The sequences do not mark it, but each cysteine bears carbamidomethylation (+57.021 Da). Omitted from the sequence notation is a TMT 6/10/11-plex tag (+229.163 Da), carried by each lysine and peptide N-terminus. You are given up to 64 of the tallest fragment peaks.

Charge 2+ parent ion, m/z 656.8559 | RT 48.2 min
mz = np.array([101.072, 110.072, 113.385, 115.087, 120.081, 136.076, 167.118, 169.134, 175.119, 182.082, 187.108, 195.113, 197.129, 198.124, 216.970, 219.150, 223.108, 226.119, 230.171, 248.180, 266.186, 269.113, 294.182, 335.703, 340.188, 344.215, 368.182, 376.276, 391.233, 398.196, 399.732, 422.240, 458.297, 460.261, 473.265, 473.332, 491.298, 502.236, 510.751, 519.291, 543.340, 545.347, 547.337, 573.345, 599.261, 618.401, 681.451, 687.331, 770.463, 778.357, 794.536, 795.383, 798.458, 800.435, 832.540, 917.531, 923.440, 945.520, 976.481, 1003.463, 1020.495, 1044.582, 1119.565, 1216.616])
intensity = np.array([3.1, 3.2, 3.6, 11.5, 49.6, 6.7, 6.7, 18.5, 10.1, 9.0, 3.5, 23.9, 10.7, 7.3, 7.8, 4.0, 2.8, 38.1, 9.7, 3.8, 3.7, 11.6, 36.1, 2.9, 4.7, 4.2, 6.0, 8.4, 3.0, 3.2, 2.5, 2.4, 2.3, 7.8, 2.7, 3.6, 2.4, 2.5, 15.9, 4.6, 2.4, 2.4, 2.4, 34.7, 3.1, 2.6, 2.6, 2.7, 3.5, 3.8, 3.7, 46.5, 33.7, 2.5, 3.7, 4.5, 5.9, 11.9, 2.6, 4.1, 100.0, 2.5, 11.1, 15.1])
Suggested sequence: TELPQFVSY
Confidence in the match: secure, 99%
Other candidates: -
PTMs: only the fixed ones
Chemical formula: C59[13C]4H94N11[15N]O18
Calculated mass: 1311.6914 Da
Share of listed intensity explained: 30%
Cleavages seen: 6 of 8
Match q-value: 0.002
Source protein: Tubulin tyrosine ligase like 12 (Ttll12, D4A1Q9)
Position in protein: 439-447
Protein's organism: Rattus norvegicus
Neutral mass: 1311.697 Da
Termini: one end was not made by the enzyme
Order not fixed by the main ion series: T1-E2, P4-Q5
Interpreted peaks:
y1	182.082
y2	269.113
y3	368.182
b2	460.261
b3	573.345
b5	798.458
b6	945.520
b7	1044.582
a3	545.347
a5	770.463
a6	917.531
internal ELP	340.188
imm Q	101.072
imm F	120.081
imm Y	136.076
tag ion	230.171

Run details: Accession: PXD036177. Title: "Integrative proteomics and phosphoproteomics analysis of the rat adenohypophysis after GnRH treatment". The sample was taken from Rattus norvegicus. Conditions of this sample: material: adenohypophysis; multiplexed conditions: negative control and GnRH (gonadorelin) treated. Proteins were subjected to digestion with trypsin. Setup: Q Exactive HF, HCD.